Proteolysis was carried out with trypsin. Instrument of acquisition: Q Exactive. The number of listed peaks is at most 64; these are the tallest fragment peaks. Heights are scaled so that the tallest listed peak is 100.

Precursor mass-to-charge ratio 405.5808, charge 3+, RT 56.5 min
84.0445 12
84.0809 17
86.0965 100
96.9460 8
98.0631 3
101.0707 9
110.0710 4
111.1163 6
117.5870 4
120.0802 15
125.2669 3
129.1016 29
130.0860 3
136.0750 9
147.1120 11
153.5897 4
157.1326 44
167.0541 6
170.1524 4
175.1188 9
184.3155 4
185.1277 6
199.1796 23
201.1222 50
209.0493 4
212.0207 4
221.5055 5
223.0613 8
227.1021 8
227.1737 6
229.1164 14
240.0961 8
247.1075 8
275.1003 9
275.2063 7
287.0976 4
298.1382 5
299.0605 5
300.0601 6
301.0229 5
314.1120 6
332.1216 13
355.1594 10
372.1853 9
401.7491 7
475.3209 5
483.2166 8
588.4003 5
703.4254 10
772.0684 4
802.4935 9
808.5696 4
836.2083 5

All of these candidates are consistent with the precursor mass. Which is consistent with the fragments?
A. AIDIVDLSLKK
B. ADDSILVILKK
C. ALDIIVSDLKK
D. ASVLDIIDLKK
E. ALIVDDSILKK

A, namely AIDIVDLSLKK.

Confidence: 99%
Marked peaks: imm. K-NH3 at 84.08; imm. L/I at 86.10; y1-H2O at 129.10; y1-NH3 at 130.09; y1 at 147.11; a2 at 157.13; b2 at 185.13; y2 at 275.21; y7++ at 401.75; y4 at 475.32; y5 at 588.40; y6 at 703.43; y7 at 802.49